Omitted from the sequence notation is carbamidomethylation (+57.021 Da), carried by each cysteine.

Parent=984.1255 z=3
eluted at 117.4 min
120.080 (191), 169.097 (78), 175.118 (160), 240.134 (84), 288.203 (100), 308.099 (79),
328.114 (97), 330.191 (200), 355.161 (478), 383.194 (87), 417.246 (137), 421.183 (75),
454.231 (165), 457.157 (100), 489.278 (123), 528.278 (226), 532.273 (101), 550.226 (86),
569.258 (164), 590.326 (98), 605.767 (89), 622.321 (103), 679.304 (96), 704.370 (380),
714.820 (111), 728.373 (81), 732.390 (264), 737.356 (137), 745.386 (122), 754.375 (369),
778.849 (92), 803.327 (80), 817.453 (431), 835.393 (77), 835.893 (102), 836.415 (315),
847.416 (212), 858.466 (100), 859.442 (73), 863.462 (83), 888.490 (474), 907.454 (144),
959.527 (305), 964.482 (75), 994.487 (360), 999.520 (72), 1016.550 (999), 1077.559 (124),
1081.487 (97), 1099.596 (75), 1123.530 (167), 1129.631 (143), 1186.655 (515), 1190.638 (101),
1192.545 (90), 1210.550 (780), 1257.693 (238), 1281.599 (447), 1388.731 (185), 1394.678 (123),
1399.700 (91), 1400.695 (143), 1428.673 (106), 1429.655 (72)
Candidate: ERELPEPDDEFAQLASEFDSIDELR
Chance of being right: 99%
Alternative assignments: -
Molecular formula: C127H192N32O49
Precursor error: +1.0 ppm
Bond coverage: 17 of 24
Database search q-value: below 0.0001
Taxon: Mycobacterium tuberculosis
Measured neutral mass: 2949.355 Da
Order taken from the database: E1-L4, P5-E6, P7-D9, S20-I21
Ion assignments: [(120.080, "immonium F"), (175.118, "y1+"), (288.203, "y2+"), (328.114, "int PDD"), (417.246, "y3+"), (457.157, "int EPDD"), (528.278, "b4+"), (532.273, "y4+"), (605.767, "b10++"), (679.304, "b11++"), (714.820, "b12++"), (732.390, "y6+"), (737.356, "b6-NH3+"), (754.375, "b6+"), (778.849, "b13++"), (835.393, "b14++"), (835.893, "b14++ iso1"), (847.416, "y7+"), (994.487, "y8+"), (1081.487, "b9+"), (1123.530, "y9+"), (1192.545, "y10-H2O+"), (1210.550, "y10+"), (1281.599, "y11+"), (1394.678, "y12+")]
Apparently also in the isolation window: VDPAADPAVAGLLGCGVMAGLGAAINTGGVTR, charge 3, m/z 984.51; its peaks: b4+ 383.194, b5+ 454.231, y5+ 489.278, b6+ 569.258, y6+ 590.326, y7+ 704.370, y8+ 817.453, b9+ 836.415, y9+ 888.490, b10+ 907.454, y10+ 959.527, b11+ 964.482, y11+ 1016.550, b12+ 1077.559, y12+ 1129.631, y13+ 1186.655, b13+ 1190.638, y14+ 1257.693, y15+ 1388.731

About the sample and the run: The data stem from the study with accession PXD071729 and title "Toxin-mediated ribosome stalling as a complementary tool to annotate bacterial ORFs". This sample is of Mycobacterium tuberculosis H37Rv origin. For digestion, trypsin was used. Spectra from Orbitrap Eclipse.